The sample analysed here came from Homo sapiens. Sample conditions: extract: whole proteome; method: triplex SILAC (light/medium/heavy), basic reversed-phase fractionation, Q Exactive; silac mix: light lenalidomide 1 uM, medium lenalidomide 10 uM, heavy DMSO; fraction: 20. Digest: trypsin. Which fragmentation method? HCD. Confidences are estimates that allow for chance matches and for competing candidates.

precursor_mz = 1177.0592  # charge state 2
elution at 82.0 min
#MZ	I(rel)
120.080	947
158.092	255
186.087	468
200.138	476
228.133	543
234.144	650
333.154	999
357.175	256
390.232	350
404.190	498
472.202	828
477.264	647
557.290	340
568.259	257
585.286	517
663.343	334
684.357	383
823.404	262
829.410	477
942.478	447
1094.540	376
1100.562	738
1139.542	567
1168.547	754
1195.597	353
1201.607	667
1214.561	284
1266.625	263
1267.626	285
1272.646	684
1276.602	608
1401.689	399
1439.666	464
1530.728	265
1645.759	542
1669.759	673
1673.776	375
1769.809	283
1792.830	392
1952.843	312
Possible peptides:
#1 NLEDLVTEYHGNFSAWSGVSK (0.99)
Modified residues: none | Calculated mass: 2352.1022 Da | Backbone bonds with an ion: 12 of 20 | Protein: Cytokine receptor common subunit gamma (IL2RG, P31785) | Stretches of unproven order: N1-L2, T7-E8, G11-A15, G18-V19, S20-K21
Interpreted peaks: imm F at 120.080, a2 at 200.138, b2 at 228.133, y2 at 234.144, b3 at 357.175, y4 at 390.232, b4 at 472.202, y5 at 477.264, a5 at 557.290, b5-NH3 at 568.259, b5 at 585.286, y6 at 663.343, b6 at 684.357, y11 at 1139.542, precursor-NH3(2+) at 1168.547, b10 at 1214.561, y12 at 1276.602, y13 at 1439.666, y15 at 1669.759